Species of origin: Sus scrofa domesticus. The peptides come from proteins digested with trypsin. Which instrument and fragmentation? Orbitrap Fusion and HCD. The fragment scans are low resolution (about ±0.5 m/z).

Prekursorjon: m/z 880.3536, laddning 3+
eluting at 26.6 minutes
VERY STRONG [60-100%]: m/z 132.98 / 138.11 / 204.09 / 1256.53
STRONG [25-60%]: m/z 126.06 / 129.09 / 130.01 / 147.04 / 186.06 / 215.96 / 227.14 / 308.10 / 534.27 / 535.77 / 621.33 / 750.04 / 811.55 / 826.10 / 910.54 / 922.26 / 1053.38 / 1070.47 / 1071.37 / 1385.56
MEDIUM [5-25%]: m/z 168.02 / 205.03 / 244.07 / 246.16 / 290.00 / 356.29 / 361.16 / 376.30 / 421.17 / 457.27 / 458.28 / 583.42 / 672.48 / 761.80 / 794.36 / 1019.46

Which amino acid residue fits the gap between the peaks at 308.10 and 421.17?
The difference is 113.07, which corresponds to leucine or isoleucine (L/I), residue mass 113.08.

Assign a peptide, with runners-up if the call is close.
1) C[+57.0215]M[+15.9949]LKPEFTC[+57.0215]AEGEC[+57.0215]C[+57.0215]ESC[+57.0215]QVK | firm, 99%

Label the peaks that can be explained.
  129.09 y1-H2O
  132.98 a1
  147.04 y1
  246.16 y2
  290.00 b2-H2O
  308.10 b2
  356.29 y3-H2O
  421.17 b3
  534.27 y4
  535.77 y8^2
  583.42 b9-H2O^2
  621.33 y5
  910.54 y7
  1053.38 b17^2 or y8-NH3
  1070.47 y8
  1071.37 y8 isotope
  1256.53 y10
  1385.56 y11

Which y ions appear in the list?
y1, y2, y4, y5, y7, y8, y10 and y11.